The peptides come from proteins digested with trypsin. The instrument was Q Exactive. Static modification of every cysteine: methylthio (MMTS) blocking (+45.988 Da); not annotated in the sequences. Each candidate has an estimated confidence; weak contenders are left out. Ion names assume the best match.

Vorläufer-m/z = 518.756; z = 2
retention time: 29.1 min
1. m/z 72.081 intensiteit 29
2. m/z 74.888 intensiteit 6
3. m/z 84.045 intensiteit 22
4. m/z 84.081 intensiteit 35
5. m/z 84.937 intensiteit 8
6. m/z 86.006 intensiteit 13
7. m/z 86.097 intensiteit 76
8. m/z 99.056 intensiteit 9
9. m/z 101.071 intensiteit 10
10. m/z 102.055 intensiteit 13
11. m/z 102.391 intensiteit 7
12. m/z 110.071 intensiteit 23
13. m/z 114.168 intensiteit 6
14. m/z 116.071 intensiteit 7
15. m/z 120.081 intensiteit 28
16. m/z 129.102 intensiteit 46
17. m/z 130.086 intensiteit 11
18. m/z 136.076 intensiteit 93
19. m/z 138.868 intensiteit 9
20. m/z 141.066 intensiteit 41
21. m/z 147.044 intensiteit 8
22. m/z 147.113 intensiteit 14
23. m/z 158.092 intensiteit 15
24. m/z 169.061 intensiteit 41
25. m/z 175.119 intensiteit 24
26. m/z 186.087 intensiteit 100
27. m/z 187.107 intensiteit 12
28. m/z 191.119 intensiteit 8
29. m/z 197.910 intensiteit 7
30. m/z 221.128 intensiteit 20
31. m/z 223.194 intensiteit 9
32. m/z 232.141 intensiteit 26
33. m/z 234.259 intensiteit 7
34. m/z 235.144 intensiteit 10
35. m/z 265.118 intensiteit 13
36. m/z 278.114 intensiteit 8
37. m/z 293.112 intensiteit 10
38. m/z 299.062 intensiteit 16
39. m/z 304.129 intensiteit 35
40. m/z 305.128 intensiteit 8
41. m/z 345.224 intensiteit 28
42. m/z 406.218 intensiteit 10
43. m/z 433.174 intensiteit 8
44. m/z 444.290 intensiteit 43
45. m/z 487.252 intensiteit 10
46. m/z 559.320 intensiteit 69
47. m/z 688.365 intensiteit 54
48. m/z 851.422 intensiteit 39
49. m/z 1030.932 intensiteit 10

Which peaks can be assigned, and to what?
m/z 175.119: y1
m/z 232.141: y2
m/z 345.224: y3
m/z 444.290: y4
m/z 559.320: y5
m/z 688.365: y6
m/z 851.422: y7
m/z 186.087: b2
m/z 169.061: b2-NH3
m/z 158.092: a2
m/z 265.118: int YE-CO
m/z 278.114: int NY
m/z 293.112: int YE
m/z 72.081: imm V
m/z 84.045: imm E-H2O
m/z 86.097: imm L/I
m/z 102.055: imm E
m/z 136.076: imm Y

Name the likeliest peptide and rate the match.
ANYEDVIGR, probability 99%

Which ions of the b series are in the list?
b2.

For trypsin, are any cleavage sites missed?
No missed sites.

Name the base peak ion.
What appears at m/z 186.087 is b2, namely the first 2 residues (AN), charge 1+.